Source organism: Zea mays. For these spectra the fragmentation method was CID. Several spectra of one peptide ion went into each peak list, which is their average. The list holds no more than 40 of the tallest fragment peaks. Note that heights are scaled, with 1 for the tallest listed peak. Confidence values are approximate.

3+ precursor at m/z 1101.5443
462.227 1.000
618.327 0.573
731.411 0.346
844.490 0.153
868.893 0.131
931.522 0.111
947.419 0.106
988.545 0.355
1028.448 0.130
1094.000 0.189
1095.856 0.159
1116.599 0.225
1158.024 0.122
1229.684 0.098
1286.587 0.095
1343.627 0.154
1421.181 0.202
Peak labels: {"y4": 462.23, "y5": 618.33, "y6": 731.41, "y7": 844.49, "b16++": 868.89, "y8": 931.52, "b18-NH3++": 947.42, "y9": 988.55, "b19-H2O++": 1028.45, "b20++": 1094.00, "precursor-NH3+++": 1095.86, "y10": 1116.60, "b21++": 1158.02, "y11": 1229.68, "b24++": 1286.59, "b26++": 1421.18}
Top hit: ASYKPIVEC(+57.02)C(+57.02)GGTELASSYIQGSLLRPQAF
Estimated confidence: fairly confident
Modifications: carbamidomethylation on C9 and carbamidomethylation on C10 | Molecular formula: C145H228N38O46S2 | Calculated monoisotopic mass: 3301.6111 Da | Cleavages seen: 9 of 29 | Residues whose order the peaks leave open: A1-A16, S17-Y19, P27-F30